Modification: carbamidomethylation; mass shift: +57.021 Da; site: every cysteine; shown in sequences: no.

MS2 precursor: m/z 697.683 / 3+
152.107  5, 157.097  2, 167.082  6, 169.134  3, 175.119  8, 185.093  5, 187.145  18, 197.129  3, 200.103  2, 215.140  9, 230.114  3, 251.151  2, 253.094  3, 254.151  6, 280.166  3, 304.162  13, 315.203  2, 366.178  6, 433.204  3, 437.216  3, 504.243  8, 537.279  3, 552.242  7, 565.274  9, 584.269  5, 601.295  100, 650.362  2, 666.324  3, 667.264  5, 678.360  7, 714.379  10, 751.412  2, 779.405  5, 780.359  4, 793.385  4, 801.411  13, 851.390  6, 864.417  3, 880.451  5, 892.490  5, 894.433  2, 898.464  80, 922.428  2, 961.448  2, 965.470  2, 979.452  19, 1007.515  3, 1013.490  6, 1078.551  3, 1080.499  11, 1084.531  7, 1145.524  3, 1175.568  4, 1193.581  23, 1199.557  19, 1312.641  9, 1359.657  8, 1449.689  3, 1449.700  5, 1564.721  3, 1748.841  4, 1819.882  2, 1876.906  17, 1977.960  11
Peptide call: LTGAALDHIDADPSLPAEER, probability 99%
Modifications: none
Theoretical neutral mass: 2090.0280 Da
Intensity explained: 80%
Measured neutral mass: 2090.027 Da
Residues the ladder does not order: A5-L6
Peak assignments: int. PS-CO 157.097, int. PS-H2O 167.082, y1 175.119, int. PS 185.093, a2 187.145, b2-H2O 197.129, int. GAA 200.103, b2 215.140, int. TGA 230.114, int. HI 251.151, int. DH 253.094, b3-H2O 254.151, y2 304.162, int. LDH 366.178, y3 433.204, int. ALDH 437.216, y4 504.243, y5-NH3 584.269, y5 601.295, y6 714.379, a8 751.412, b8 779.405, y7 801.411, y8-H2O 880.451, b9 892.490, y8 898.464, b10 1007.515, y9 1013.490, b11 1078.551, y10 1084.531, b12-H2O 1175.568, b12 1193.581, y11 1199.557, y12 1312.641, b14-H2O 1359.657, y13 1449.700, y14 1564.721, y16 1748.841, y17 1819.882, y18 1876.906, y19 1977.960

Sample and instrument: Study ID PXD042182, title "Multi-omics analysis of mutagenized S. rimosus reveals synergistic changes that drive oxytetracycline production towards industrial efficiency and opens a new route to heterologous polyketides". The sample material stems from Streptomyces rimosus subsp. rimosus. Recorded for this sample: material: cells. Digest: trypsin. Instrument of acquisition: Q Exactive HF. Peaks come from MaxQuant's processed lists, in which most multiply charged fragments are given as 1+.